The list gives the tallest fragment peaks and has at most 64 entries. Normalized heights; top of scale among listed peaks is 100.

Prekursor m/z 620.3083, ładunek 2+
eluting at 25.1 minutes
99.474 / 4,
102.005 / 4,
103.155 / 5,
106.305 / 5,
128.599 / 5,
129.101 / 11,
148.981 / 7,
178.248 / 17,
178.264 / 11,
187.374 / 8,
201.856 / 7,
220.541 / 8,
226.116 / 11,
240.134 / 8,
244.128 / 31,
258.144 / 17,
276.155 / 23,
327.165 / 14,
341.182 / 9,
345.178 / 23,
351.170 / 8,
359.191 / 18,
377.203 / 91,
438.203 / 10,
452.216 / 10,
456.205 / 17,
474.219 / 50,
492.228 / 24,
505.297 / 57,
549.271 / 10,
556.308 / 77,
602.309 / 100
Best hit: KN[Deamidated]TEKHYYR
Confidence: 0.35
Fragment annotation:
99.474 / 4 = unknown,
102.005 / 4 = unknown,
103.155 / 5 = unknown,
106.305 / 5 = unknown,
128.599 / 5 = unknown,
129.101 / 11 = unknown,
148.981 / 7 = unknown,
178.248 / 17 = unknown,
178.264 / 11 = unknown,
187.374 / 8 = unknown,
201.856 / 7 = unknown,
220.541 / 8 = unknown,
226.116 / 11 = b2-H2O,
240.134 / 8 = unknown,
244.128 / 31 = b2,
258.144 / 17 = unknown,
276.155 / 23 = unknown,
327.165 / 14 = b3-H2O,
341.182 / 9 = int(TEK-H2O),
345.178 / 23 = b3,
351.170 / 8 = unknown,
359.191 / 18 = int(TEK),
377.203 / 91 = unknown,
438.203 / 10 = unknown,
452.216 / 10 = unknown,
456.205 / 17 = b4-H2O,
474.219 / 50 = b4,
492.228 / 24 = unknown,
505.297 / 57 = unknown,
549.271 / 10 = unknown,
556.308 / 77 = unknown,
602.309 / 100 = b5

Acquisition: Conditions of this sample: organism: Saccharomyces cerevisiae. Proteins were cut into peptides with trypsin. The fragmentation method was HCD.